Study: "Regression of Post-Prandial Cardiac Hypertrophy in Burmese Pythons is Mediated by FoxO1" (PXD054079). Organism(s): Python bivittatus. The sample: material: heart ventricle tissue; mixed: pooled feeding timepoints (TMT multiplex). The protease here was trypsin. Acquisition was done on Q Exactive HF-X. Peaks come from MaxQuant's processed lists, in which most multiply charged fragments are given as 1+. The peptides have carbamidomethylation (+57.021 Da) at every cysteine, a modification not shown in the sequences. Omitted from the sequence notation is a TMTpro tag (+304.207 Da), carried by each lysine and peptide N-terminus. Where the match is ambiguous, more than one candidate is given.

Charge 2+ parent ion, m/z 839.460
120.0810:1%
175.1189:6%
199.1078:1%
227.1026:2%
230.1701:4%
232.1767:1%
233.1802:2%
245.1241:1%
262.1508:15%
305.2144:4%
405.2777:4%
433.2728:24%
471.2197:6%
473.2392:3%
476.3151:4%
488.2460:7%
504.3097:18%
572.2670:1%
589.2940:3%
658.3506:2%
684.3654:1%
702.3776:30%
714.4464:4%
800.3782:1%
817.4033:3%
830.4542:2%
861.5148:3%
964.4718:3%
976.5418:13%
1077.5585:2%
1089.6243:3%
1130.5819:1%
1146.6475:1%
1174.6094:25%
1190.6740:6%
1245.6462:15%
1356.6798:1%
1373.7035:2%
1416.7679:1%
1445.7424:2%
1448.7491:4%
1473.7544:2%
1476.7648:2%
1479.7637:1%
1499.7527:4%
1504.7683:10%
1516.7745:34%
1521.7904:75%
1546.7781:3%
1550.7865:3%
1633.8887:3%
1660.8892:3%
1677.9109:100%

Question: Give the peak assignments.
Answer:
| m/z | ion |
|---|---|
| 175.12 | y1 +R |
| 262.15 | y2 +S |
| 488.25 | y4 +PE |
| 589.29 | y5 +T |
| 702.38 | y6 +I |
| 817.40 | y7 +D |
| 964.47 | y8 +F |
| 1077.56 | y9 +L |
| 1174.61 | y10 +P |
| 1245.65 | y11 +A |
| 433.27 | b1 +Q |
| 504.31 | b2 +A |
| 714.45 | b4 +PL |
| 861.51 | b5 +F |
| 976.54 | b6 +D |
| 1089.62 | b7 +I |
| 1190.67 | b8 +T |
| 1416.77 | b10 +PE |
| 245.12 | y2-17 |
| 471.22 | y4-17 |
| 572.27 | y5-17 |
| 684.37 | y6-18 |
| 800.38 | y7-17 |
| 405.28 | a1 |
| 476.32 | a2 |
| 830.45 | p-18(2+) |
| 1677.91 | p |
| 199.11 | internal-TP |
| 227.10 | internal-PE |
| 473.24 | internal-PLFD |
| 120.08 | immonium F |
| 305.21 | intact tag |

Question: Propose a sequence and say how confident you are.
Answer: QAPLFDITPESR
Est. probability: 99%

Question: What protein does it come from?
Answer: Titin (TTN, A0A9F5I8Y1), residues 5820 to 5831.

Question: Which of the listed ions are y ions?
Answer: y1, y2, y4, y5, y6, y7, y8, y9, y10 and y11.